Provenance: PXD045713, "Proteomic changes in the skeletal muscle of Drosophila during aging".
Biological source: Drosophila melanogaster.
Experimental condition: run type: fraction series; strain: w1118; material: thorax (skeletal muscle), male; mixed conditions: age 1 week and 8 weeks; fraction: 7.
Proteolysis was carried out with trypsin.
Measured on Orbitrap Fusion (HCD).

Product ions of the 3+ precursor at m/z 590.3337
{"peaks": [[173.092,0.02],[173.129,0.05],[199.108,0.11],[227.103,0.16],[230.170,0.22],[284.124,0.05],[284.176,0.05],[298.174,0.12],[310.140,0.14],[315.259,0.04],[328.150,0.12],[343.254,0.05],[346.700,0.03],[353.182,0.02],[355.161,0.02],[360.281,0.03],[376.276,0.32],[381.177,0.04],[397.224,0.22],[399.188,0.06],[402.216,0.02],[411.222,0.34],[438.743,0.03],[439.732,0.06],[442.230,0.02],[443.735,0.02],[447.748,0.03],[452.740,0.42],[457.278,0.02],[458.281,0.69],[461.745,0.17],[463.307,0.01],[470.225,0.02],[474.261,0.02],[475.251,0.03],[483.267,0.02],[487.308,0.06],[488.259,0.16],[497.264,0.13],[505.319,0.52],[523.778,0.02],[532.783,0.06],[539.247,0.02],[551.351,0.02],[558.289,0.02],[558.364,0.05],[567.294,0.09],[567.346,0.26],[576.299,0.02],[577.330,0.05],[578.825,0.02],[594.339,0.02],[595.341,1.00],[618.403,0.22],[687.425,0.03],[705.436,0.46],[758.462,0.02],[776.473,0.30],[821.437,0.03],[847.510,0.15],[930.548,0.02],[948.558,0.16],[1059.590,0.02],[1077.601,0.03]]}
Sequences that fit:
  [+229.1629]-IDHPETAASIEK[+229.1629], 0.99
PTMs: a TMT 6/10/11-plex tag on the N-terminus and a TMT 6/10/11-plex tag on K12; Calculated mass: 1767.9773 Da; Precursor error: +1.1 ppm; Share of listed intensity explained: 89%; Backbone bonds with an ion: 11 of 11; From protein: Zinc finger protein ZPR1 (Zpr1, Q9W379); Position in protein: 158-169; Taxon: Drosophila melanogaster; Neutral mass: 1767.979 Da
Fragment ions: 173.092 int. TA, 199.108 int. PE-CO, 227.103 int. PE, 230.170 tag ion, 298.174 b3 2+, 310.140 int. PET-H2O, 315.259 a1, 328.150 int. PET, 343.254 b1, 346.700 b4 2+, 376.276 y1, 399.188 int. PETA, 402.216 b5-H2O 2+, 411.222 b5 2+, 452.740 b6-H2O 2+, 458.281 b2, 461.745 b6 2+, 470.225 int. PETAA, 487.308 y2-H2O, 488.259 b7-H2O 2+, 497.264 b7 2+, 505.319 y2, 523.778 b8-H2O 2+, 532.783 b8 2+, 567.294 b9-H2O 2+, 567.346 a3, 576.299 b9 2+, 577.330 b3-H2O, 578.825 y9-H2O 2+, 595.341 b3, 618.403 y3, 687.425 y4-H2O, 705.436 y4, 758.462 y5-H2O, 776.473 y5, 821.437 b5, 847.510 y6, 930.548 y7-H2O, 948.558 y7, 1059.590 y8-H2O, 1077.601 y8